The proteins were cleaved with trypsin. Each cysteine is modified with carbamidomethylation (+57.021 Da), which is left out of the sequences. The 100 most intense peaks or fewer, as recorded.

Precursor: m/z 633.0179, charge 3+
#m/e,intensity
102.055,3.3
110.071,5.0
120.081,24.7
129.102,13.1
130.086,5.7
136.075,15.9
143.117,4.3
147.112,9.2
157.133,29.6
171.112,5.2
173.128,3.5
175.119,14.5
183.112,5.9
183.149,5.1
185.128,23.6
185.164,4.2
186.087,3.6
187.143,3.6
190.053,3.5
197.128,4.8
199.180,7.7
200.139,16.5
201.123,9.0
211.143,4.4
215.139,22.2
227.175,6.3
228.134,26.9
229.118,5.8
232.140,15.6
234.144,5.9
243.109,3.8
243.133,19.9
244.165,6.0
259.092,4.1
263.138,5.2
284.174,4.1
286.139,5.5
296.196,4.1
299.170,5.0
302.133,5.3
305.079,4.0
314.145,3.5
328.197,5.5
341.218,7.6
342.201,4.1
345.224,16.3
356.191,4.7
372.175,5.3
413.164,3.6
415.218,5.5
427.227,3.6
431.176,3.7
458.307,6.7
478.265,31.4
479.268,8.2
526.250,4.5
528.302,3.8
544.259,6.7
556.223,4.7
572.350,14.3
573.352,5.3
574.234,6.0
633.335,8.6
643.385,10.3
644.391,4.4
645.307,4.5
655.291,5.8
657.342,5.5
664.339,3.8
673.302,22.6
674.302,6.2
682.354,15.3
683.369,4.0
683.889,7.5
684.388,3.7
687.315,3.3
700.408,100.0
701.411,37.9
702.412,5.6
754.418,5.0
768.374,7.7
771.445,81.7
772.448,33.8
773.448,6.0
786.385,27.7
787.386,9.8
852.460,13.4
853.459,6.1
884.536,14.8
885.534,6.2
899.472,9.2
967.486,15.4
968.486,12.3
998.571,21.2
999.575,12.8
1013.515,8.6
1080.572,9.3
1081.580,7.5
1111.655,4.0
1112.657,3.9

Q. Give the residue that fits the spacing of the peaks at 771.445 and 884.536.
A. The interval measures 113.091 and matches leucine or isoleucine (L/I), residue mass 113.084.

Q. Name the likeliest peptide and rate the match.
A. LEQ(+0.98)SDVLINLAGANIIGR
Estimated probability: 99%
Lower-ranked matches: none close

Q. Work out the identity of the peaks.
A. 175.119 [y1 +R], 232.140 [y2 +G], 345.224 [y3 +I], 458.307 [y4 +I], 572.350 [y5 +N], 643.385 [y6 +A], 700.408 [y7 +G], 771.445 [y8 +A], 884.536 [y9 +L], 998.571 [y10 +N], 1111.655 [y11 +I], 243.133 [b2 +LE], 372.175 [b3 +Q(+0.98)], 574.234 [b5 +SD], 673.302 [b6 +V], 786.385 [b7 +L], 899.472 [b8 +I], 1013.515 [b9 +N], 328.197 [y3-NH3], 754.418 [y8-NH3], 556.223 [b5-H2O], 655.291 [b6-H2O], 768.374 [b7-H2O], 215.139 [a2], 645.307 [a6], 143.117 [internal-IG-CO], 157.133 [internal-LA-CO], 171.112 [internal-IG], 185.128 [internal-LA], 186.087 [internal-AN], 199.180 [internal-LI-CO], 200.139 [internal-IN-CO], 227.175 [internal-LI], 228.134 [internal-IN], 243.109 [internal-GAN], 259.092 [internal-EQ(+0.98)], 299.170 [internal-NLA], 302.133 [internal-SDV], 314.145 [internal-AGAN], 341.218 [internal-LIN], 356.191 [internal-NLAG], 415.218 [internal-SDVL], 431.176 [internal-Q(+0.98)SDV], 102.055 [imm(E)], 573.352 [y5 M+1], 644.391 [y6 M+1], 674.302 [b6 M+1], 701.411 [y7 M+1], 702.412 [y7 M+2], 772.448 [y8 M+1], 773.448 [y8 M+2], 787.386 [b7 M+1], 885.534 [y9 M+1], 999.575 [y10 M+1], 1112.657 [y11 M+1]

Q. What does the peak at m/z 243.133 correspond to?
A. You are looking at b2 at m/z 243.133, which corresponds to the first 2 residues (LE), charge 1+.

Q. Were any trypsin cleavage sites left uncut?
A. There are none.

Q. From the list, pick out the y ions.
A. y1, y2, y3, y4, y5, y6, y7, y8, y9, y10 and y11.

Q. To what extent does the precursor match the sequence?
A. Theory gives m/z 633.0178; the error is then +0.1 ppm.